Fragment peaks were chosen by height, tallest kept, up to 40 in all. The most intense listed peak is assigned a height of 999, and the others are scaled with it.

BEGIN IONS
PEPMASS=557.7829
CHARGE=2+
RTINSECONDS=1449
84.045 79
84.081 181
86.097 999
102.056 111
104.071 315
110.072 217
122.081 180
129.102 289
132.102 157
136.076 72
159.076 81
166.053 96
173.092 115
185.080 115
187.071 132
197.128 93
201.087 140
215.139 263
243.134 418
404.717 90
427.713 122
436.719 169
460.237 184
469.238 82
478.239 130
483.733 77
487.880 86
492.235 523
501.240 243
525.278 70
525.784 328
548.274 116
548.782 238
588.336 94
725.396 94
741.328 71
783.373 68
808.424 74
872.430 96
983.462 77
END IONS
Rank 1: IEM(+15.99)HKQAEI, probability 99%
Theoretical neutral mass: 1113.5488 Da
Error: +2.2 ppm
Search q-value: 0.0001
Order not fixed by the main ion series: Q6-A7
Assigned peaks: y1 +I = 132.102, y4 +QAE = 460.237, y5 +K = 588.336, y6 +H = 725.396, y7 +M(+15.99) = 872.430, y7^2 = 436.719, y8^2 +E = 501.240, b2 +IE = 243.134, b7^2 = 427.713, b8 +E = 983.462, b8^2 = 492.235, y7-64^2 = 404.717, y8-64^2 = 469.238, a2 = 215.139, prec-64^2 = 525.784, prec-18^2 = 548.782, int AE-28 = 173.092, int AE = 201.087, Imm-E-18 = 84.045, Imm-K-17 = 84.081, Imm-L/I = 86.097, Imm-E = 102.056, Imm-H = 110.072

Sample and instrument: The sample is from Homo sapiens. Sample conditions: strain: HMy2.C1R transfected with HLA-B*40:02; material: B lymphoblastoid cells; extract: HLA class I-bound peptides (W6/32 immunoaffinity, acid elution). The workflow contained no protease digestion step. Instrument: Q Exactive, HCD.